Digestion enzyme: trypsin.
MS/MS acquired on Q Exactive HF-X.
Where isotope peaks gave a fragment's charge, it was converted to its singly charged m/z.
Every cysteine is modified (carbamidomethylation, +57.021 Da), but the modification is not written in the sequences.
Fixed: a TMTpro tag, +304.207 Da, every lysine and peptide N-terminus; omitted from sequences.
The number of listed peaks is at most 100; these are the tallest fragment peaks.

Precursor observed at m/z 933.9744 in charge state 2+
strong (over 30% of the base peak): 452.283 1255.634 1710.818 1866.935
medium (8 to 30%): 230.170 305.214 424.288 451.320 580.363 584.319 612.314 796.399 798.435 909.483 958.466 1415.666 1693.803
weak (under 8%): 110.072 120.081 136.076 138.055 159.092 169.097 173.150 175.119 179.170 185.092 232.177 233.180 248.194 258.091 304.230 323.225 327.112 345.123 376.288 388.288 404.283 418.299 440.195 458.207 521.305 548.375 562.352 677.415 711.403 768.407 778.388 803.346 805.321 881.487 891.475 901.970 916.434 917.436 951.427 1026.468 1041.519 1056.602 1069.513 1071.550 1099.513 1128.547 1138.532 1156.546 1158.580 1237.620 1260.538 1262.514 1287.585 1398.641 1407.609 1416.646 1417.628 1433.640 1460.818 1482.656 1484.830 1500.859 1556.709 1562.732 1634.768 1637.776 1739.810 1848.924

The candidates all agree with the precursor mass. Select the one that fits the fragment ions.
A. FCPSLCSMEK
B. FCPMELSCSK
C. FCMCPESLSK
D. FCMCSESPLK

FCPSLCSMEK, candidate A. b and y ion matches: 16 for A, 7 for B, 6 for C and 6 for D.

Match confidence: 99%
Fragment assignments:
- imm(F), 120.081
- internal PS, 185.092
- internal CP, 258.091
- whole tag, 305.214
- internal CPS-H2O, 327.112
- internal CPS, 345.123
- a1, 424.288
- y1, 451.320
- b1, 452.283
- internal CPSL, 458.207
- y2-H2O, 562.352
- y2, 580.363
- a2, 584.319
- b2, 612.314
- y3, 711.403
- a4, 768.407
- b4-H2O, 778.388
- b4, 796.399
- y4, 798.435
- a5, 881.487
- b5-H2O, 891.475
- b5, 909.483
- y5, 958.466
- a6, 1041.519
- b6, 1069.513
- y6, 1071.550
- a7, 1128.547
- b7-H2O, 1138.532
- b7, 1156.546
- y7, 1158.580
- y8-H2O, 1237.620
- y8, 1255.634
- b8, 1287.585
- y9, 1415.666
- parent, 1866.935